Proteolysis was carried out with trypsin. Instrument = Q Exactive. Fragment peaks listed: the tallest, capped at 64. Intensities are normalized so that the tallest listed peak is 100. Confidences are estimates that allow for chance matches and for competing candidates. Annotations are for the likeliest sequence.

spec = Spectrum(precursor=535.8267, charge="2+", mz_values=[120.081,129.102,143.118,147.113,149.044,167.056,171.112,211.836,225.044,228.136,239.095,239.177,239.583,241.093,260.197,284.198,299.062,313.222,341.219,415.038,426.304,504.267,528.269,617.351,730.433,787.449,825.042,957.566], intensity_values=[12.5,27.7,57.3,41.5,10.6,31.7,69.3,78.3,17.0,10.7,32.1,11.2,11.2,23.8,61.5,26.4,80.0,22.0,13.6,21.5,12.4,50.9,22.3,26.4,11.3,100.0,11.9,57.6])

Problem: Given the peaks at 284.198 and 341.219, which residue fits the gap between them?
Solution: Gap 57.021: glycine (G), residue mass 57.021.

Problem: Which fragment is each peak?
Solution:
y1 +K 147.113
y2 +I 260.197
y4 +ED 504.267
y5 +I 617.351
y6 +L 730.433
y7 +G 787.449
y9 +GL 957.566
b2 +LG 171.112
b3 +L 284.198
b4 +G 341.219
y1-H2O 129.102
a2 143.118
a4 313.222
internal GLG 228.136

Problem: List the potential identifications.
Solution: LGLGLIEDIK
ID confidence: secure, 99%
Could also be: -